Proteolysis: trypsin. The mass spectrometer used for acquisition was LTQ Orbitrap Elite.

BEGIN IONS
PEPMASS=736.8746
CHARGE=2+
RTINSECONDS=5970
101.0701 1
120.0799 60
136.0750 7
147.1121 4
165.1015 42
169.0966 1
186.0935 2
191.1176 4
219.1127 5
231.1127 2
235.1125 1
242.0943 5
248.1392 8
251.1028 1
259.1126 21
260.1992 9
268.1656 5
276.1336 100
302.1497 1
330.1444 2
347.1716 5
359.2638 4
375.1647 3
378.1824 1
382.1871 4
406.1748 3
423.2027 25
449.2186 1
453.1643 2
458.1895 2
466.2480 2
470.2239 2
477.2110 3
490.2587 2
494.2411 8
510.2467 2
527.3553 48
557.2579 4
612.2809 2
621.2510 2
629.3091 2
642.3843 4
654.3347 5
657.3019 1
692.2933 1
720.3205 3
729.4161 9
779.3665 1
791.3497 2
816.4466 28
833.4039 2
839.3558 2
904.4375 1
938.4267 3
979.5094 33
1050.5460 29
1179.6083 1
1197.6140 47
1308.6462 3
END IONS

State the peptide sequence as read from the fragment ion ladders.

Neutral mass 1471.735 Da (precursor m/z 736.8746, 2+).

y fragments, read from the C-terminus, starting with one water and one proton (19.018):
y1 147.1121: +128.0943 = K
y2 260.1992: +113.0871 = L/I
y3 359.2638: +99.0646 = V
y5 527.3553: +168.0915 = a gap, perhaps A + P
y6 642.3843: +115.0290 = D
y7 729.4161: +87.0318 = S
y8 816.4466: +87.0305 = S
y9 979.5094: +163.0628 = Y
y10 1050.5460: +71.0366 = A
y11 1197.6140: +147.0680 = F
The last y ion falls 275.13 short of MH+, which corresponds to a gap, perhaps F + Q, or K + M(+15.99)

b series, N-terminal residue first, counted from a proton (1.007):
b2 276.1336: +275.1263 = a gap, perhaps F + Q, or K + M(+15.99)
b3 423.2027: +147.0691 = F
b4 494.2411: +71.0384 = A
b5 657.3019: +163.0608 = Y

Partial sequence: [gap 275.1263]FAYSSD[gap 168.0915]VLK. L is written for L/I.

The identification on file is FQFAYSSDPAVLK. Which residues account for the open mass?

Gap 275.1263 -> FQ (275.127)
Gap 168.0915 -> PA (168.090)
Calculated mass 1471.735 Da; observed 1471.735 Da.

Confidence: 0.99
Peaks accounted for: imm Q at 101.0701; imm F at 120.0799; imm Y at 136.0750; y1+ at 147.1121; int PA at 169.0966; int FA-CO at 191.1176; int FA at 219.1127; a2+ at 248.1392; int YS at 251.1028; y2+ at 260.1992; int PAV at 268.1656; b2+ at 276.1336; int QFA at 347.1716; y3+ at 359.2638; b3-NH3+ at 406.1748; b3+ at 423.2027; int YSSD at 453.1643; a4+ at 466.2480; b4-NH3+ at 477.2110; y9++ at 490.2587; b4+ at 494.2411; y5+ at 527.3553; a5+ at 629.3091; y6+ at 642.3843; y12-H2O++ at 654.3347; b5+ at 657.3019; y7+ at 729.4161; y8+ at 816.4466; y9+ at 979.5094; y10+ at 1050.5460; y11-H2O+ at 1179.6083; y11+ at 1197.6140